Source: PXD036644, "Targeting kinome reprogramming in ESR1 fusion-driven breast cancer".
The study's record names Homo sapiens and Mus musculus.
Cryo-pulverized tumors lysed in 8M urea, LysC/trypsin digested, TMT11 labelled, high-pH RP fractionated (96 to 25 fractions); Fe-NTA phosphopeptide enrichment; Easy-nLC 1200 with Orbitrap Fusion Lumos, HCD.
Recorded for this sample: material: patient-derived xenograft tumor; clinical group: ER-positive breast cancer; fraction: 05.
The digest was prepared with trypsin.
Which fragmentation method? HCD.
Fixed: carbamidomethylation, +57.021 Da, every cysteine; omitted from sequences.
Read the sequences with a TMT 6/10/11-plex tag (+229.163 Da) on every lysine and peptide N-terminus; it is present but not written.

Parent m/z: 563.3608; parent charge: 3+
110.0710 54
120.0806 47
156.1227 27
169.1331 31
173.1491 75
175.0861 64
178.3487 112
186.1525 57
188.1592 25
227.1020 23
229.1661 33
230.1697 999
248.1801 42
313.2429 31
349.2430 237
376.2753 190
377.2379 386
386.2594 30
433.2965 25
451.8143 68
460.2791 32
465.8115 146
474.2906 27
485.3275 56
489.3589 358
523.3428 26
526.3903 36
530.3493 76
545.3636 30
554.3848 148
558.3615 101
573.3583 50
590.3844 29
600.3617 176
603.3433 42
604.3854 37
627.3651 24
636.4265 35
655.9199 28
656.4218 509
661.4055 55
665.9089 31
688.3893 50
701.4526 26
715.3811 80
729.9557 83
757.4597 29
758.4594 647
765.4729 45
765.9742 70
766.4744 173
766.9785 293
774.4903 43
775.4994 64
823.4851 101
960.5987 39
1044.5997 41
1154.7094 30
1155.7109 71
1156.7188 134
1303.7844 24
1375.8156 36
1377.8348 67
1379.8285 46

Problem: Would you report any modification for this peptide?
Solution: No, none.

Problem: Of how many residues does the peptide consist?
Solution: Residues: 9.

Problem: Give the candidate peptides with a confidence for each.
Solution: FPVKPGDLK
Confidence: 99%

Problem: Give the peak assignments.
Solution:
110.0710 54 ?
120.0806 47 F immonium
156.1227 27 ?
169.1331 31 ?
173.1491 75 ?
175.0861 64 ?
178.3487 112 ?
186.1525 57 ?
188.1592 25 ?
227.1020 23 ?
229.1661 33 ?
230.1697 999 tag ion
248.1801 42 ?
313.2429 31 ?
349.2430 237 a1
376.2753 190 y1
377.2379 386 b1
386.2594 30 ?
433.2965 25 ?
451.8143 68 ?
460.2791 32 ?
465.8115 146 b4^2
474.2906 27 b2
485.3275 56 ?
489.3589 358 y2
523.3428 26 ?
526.3903 36 ?
530.3493 76 ?
545.3636 30 a3
554.3848 148 PVK internal
558.3615 101 y6^2
573.3583 50 b3
590.3844 29 ?
600.3617 176 b7^2
603.3433 42 ?
604.3854 37 y3
627.3651 24 KPGD internal
636.4265 35 ?
655.9199 28 ?
656.4218 509 y8^2
661.4055 55 y4
665.9089 31 ?
688.3893 50 ?
701.4526 26 ?
715.3811 80 ?
729.9557 83 ?
757.4597 29 ?
758.4594 647 y5
765.4729 45 ?
765.9742 70 ?
766.4744 173 ?
766.9785 293 ?
774.4903 43 ?
775.4994 64 ?
823.4851 101 PVKPGD internal
960.5987 39 ?
1044.5997 41 ?
1154.7094 30 ?
1155.7109 71 ?
1156.7188 134 ?
1303.7844 24 ?
1375.8156 36 ?
1377.8348 67 ?
1379.8285 46 ?

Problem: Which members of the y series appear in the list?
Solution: y1, y2, y3, y4, y5, y6 and y8.

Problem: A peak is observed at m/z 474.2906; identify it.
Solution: The peak at m/z 474.2906 belongs to b2, i.e. the first 2 residues (FP), charge 1+.